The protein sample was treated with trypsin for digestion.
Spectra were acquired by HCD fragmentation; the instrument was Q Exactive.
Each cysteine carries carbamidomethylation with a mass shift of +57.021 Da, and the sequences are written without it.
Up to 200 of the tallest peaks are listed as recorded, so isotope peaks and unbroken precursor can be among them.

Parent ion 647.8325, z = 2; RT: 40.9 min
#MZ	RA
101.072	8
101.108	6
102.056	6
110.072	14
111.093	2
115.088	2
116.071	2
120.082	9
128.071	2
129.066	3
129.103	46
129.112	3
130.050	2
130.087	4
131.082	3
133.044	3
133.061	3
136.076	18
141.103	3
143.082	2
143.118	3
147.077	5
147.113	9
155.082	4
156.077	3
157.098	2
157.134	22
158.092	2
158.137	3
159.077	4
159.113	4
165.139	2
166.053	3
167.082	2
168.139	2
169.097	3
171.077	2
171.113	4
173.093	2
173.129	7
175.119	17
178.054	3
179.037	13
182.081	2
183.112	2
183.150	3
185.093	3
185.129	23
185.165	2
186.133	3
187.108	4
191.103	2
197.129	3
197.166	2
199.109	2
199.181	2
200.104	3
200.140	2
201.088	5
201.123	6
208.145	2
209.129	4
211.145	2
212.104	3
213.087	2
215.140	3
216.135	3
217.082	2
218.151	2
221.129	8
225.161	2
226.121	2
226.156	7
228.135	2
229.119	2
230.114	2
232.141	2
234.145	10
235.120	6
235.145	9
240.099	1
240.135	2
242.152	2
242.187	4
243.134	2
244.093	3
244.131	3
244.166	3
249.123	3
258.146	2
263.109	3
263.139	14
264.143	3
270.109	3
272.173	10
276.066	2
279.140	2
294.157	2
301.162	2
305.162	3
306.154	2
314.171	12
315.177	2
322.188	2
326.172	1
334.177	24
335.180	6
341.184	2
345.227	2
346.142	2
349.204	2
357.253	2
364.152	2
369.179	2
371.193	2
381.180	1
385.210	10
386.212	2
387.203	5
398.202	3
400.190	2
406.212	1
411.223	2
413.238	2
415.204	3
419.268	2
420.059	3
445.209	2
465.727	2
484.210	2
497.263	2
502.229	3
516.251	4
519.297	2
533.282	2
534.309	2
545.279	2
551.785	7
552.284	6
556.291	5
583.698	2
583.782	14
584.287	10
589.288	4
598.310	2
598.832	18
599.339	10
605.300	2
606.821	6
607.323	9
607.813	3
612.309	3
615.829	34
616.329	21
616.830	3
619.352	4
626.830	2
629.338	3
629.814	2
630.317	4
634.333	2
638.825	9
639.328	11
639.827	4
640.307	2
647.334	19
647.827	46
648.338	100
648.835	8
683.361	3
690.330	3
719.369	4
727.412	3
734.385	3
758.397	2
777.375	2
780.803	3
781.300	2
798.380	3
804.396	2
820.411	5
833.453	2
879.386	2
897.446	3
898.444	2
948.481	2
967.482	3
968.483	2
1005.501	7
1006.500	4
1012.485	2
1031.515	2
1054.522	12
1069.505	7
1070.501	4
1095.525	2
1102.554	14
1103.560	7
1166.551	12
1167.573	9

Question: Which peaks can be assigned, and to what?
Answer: {"175.119": "y1+", "322.188": "y2+", "683.361": "y5+", "798.380": "y6+", "897.446": "y7+", "1012.485": "y8+", "1069.505": "y9+", "1166.551": "y10+", "583.782": "y10++", "226.156": "b2+", "398.202": "b4+", "497.263": "b5+", "612.309": "b6+", "158.092": "y1-NH3+", "305.162": "y2-NH3+", "519.297": "y4-NH3+", "734.385": "y6-CH4SO+", "833.453": "y7-CH4SO+", "948.481": "y8-CH4SO+", "1005.501": "y9-CH4SO+", "1102.554": "y10-CH4SO+", "551.785": "y10-CH4SO++", "208.145": "b2-H2O+", "209.129": "b2-NH3+", "381.180": "b4-NH3+", "240.135": "b5-H2O++", "101.108": "a1+", "615.829": "precursor-CH4SO++", "638.825": "precursor-H2O++", "647.827": "precursor++", "120.082": "immonium F", "129.112": "immonium R", "552.284": "y10-CH4SO++ iso1", "584.287": "y10++ iso1", "616.329": "precursor-CH4SO++ iso1", "616.830": "precursor-CH4SO++ iso2", "639.328": "precursor-H2O++ iso1", "639.827": "precursor-H2O++ iso2", "898.444": "y7+ iso1", "1006.500": "y9-CH4SO+ iso1", "1070.501": "y9+ iso1", "1103.560": "y10-CH4SO+ iso1"}

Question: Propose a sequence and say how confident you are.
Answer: KPGDVDM(ox)TIFR [very high]

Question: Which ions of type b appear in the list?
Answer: b2, b4, b5 and b6.

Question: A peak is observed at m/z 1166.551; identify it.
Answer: Ion: y10+. m/z: 1166.551. Corresponds to the last 10 residues (PGDVDMTIFR), charge 1+.

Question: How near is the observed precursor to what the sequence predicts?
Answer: The m/z calculates to 647.8266, so the error is +9.0 ppm.

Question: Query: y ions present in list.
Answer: y1, y2, y5, y6, y7, y8, y9 and y10.